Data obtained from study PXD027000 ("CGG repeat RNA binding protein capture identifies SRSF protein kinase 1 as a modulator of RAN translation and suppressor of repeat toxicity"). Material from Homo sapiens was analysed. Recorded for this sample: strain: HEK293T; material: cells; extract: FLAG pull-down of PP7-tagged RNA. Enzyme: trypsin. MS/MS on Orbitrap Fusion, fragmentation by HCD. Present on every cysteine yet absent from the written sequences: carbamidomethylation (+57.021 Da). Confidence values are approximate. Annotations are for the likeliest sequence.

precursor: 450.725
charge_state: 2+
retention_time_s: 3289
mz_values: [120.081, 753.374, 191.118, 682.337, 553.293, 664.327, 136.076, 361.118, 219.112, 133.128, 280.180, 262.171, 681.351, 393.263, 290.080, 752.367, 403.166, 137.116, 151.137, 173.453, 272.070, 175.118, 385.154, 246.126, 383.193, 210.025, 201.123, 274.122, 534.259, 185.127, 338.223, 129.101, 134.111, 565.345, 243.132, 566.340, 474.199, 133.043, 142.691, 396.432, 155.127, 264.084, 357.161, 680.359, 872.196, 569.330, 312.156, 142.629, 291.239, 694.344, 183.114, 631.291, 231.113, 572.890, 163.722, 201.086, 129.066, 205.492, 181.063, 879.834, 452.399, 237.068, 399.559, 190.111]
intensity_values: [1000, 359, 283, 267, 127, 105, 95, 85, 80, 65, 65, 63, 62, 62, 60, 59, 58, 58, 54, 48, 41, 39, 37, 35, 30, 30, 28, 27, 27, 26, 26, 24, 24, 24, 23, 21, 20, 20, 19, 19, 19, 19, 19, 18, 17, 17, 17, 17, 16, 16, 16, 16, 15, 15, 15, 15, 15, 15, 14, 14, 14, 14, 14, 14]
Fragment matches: {"120.081": "immonium F", "133.043": "immonium C(cam)", "133.128": "y1-H2O", "134.111": "y1-NH3", "151.137": "y1", "191.118": "a2", "201.086": "internal AE", "219.112": "b2", "243.132": "internal LE", "246.126": "internal CL-CO", "262.171": "y2-H2O", "272.070": "internal EC-H2O", "274.122": "internal CL", "280.180": "y2", "290.080": "internal EC", "361.118": "internal AEC", "385.154": "internal ECL-H2O", "393.263": "y3", "403.166": "internal ECL", "474.199": "internal AECL", "553.293": "y4", "664.327": "y5-H2O", "682.337": "y5", "753.374": "y6"}
What it could be: {"FAECLEK[Label:2H(4)]": "99%"}
PTMs: a SILAC label on K7
Formula: C39H57[2H]4N9O13S
Theoretical neutral mass: 899.4361 Da
Intensity explained: 75%
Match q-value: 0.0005
From protein: Serine/arginine repetitive matrix protein 1 (SRRM1, Q8IYB3)
Protein positions: 30-36
Observed mass: 899.435 Da